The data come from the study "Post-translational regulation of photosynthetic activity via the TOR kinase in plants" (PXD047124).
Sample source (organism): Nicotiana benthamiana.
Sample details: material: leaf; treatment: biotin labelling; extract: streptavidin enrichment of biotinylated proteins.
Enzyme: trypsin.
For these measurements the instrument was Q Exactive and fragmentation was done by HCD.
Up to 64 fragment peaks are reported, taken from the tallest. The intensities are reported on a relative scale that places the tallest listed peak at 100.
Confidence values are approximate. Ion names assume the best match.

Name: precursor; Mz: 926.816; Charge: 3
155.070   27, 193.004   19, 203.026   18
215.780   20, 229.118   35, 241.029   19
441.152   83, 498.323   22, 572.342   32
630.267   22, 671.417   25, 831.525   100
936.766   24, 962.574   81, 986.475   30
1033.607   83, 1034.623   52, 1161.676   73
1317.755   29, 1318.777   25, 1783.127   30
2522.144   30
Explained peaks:
- 229.118: b2
- 572.342: y10-H2O²⁺
- 831.525: y7
- 962.574: y8
- 986.475: b9
- 1033.607: y9
- 1161.676: y10
- 1317.755: y12
Assignment: IDVDELSDVAQEFGVQAMPTFLLLK
Certainty: 0.90
Modifications: none | Theoretical neutral mass: 2777.4197 Da | Explained intensity: 53% | Backbone bonds with an ion: 7 of 24 | Order not fixed by the main ion series: I1-D2, V3-V9, A10-F13, G14-V15, P19-K25